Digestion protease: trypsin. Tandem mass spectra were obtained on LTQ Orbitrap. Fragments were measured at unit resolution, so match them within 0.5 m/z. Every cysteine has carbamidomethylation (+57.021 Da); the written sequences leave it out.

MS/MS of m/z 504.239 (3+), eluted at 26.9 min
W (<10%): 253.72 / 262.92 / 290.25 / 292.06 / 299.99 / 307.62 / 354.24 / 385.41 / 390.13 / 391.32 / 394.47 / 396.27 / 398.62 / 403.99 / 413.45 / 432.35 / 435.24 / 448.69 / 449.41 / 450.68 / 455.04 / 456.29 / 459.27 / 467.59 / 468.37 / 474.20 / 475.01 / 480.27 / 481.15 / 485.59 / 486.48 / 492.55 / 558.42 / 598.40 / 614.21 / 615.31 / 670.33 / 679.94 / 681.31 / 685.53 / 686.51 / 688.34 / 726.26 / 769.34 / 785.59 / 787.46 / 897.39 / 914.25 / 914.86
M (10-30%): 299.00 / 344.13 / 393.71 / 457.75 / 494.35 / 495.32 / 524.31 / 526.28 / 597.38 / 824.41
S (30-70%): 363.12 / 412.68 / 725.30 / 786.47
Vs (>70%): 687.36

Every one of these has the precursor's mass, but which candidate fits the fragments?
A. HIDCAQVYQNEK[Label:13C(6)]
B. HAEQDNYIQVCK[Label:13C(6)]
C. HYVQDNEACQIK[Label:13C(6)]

The answer is HIDCAQVYQNEK[Label:13C(6)], option A.

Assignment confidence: 0.99
What each peak is:
299.00  b5++
344.13  y5++
363.12  b6++
393.71  y6++
396.27  y3
412.68  b7++
457.75  y7++
494.35  b8++
524.31  y4
526.28  b4
558.42  b9++
597.38  b5
598.40  b5 M+1
679.94  b11++
687.36  y5
688.34  y5 M+1
725.30  b6
726.26  b6 M+1
786.47  y6
787.46  y6 M+1
824.41  b7